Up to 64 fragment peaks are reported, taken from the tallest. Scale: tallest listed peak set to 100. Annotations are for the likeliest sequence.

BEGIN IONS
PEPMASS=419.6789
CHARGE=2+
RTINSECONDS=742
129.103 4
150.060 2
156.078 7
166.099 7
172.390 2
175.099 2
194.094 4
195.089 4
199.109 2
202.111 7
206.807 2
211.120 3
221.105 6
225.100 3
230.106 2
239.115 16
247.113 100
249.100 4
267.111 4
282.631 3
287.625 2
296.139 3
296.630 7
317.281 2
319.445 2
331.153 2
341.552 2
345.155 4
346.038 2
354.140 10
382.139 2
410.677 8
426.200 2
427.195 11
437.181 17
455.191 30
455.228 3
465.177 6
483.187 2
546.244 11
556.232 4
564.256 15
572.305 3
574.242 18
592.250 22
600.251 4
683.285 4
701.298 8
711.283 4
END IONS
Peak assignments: y1 (150.060); y2 (247.113); y5 (600.251); y6 (701.298); b2 (239.115); b4 (455.191); b5 (592.250); b5(2+) (296.630); b6(2+) (345.155); y6-H2O (683.285); b2-H2O (221.105); b4-H2O (437.181); b5-H2O (574.242); b5-H2O(2+) (287.625); a2 (211.120); a4 (427.195); a5 (564.256); parent-H2O(2+) (410.677); int TDH (354.140)
Possible identities:
- HTTDHPM | probable
Calculated mass: 837.3439 Da
Mass error: -0.8 ppm
Bond coverage: 5 of 6
Stretches of unproven order: T3-D4

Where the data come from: Protease: trypsin. Fragmentation by HCD; spectra measured on Orbitrap Exploris 480.